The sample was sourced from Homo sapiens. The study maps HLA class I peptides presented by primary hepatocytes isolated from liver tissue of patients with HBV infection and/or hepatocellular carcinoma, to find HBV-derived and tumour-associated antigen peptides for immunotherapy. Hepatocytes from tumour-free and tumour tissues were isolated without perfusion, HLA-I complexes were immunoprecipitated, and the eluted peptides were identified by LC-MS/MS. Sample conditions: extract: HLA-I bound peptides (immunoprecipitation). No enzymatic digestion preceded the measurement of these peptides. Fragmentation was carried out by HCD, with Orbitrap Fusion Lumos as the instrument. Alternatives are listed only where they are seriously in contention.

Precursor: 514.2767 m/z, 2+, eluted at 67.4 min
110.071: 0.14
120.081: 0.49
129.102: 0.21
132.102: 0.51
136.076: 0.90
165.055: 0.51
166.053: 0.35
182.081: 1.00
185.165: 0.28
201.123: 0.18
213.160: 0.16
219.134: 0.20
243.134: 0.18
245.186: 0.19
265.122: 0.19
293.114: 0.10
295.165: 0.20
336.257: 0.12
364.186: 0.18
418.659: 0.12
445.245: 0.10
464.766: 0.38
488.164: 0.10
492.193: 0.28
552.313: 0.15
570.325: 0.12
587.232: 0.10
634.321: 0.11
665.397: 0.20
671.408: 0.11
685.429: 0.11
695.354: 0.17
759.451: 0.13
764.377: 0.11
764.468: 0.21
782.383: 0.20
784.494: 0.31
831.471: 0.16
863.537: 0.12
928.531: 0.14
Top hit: LVAAQSYLY
P(correct): 0.99
Competing matches: nothing close
Monoisotopic mass: 1026.5386 Da
Explained intensity: 31%
Bonds covered: 4 of 8
Protein match: E3 ubiquitin-protein ligase TRAF7 (TRAF7, Q6Q0C0)
Position in protein: 526-534
Measured neutral mass: 1026.539 Da
Stretches of unproven order: L1-V2, A3-S6
Annotation:
110.071: 0.14 [?]
120.081: 0.49 [?]
129.102: 0.21 [?]
132.102: 0.51 [?]
136.076: 0.90 [imm Y]
165.055: 0.51 [?]
166.053: 0.35 [?]
182.081: 1.00 [y1]
185.165: 0.28 [a2]
201.123: 0.18 [?]
213.160: 0.16 [b2]
219.134: 0.20 [?]
243.134: 0.18 [?]
245.186: 0.19 [?]
265.122: 0.19 [?]
293.114: 0.10 [?]
295.165: 0.20 [y2]
336.257: 0.12 [?]
364.186: 0.18 [internal SYL]
418.659: 0.12 [?]
445.245: 0.10 [?]
464.766: 0.38 [?]
488.164: 0.10 [?]
492.193: 0.28 [?]
552.313: 0.15 [b6-H2O]
570.325: 0.12 [b6]
587.232: 0.10 [?]
634.321: 0.11 [?]
665.397: 0.20 [?]
671.408: 0.11 [?]
685.429: 0.11 [?]
695.354: 0.17 [?]
759.451: 0.13 [?]
764.377: 0.11 [?]
764.468: 0.21 [?]
782.383: 0.20 [?]
784.494: 0.31 [?]
831.471: 0.16 [?]
863.537: 0.12 [?]
928.531: 0.14 [?]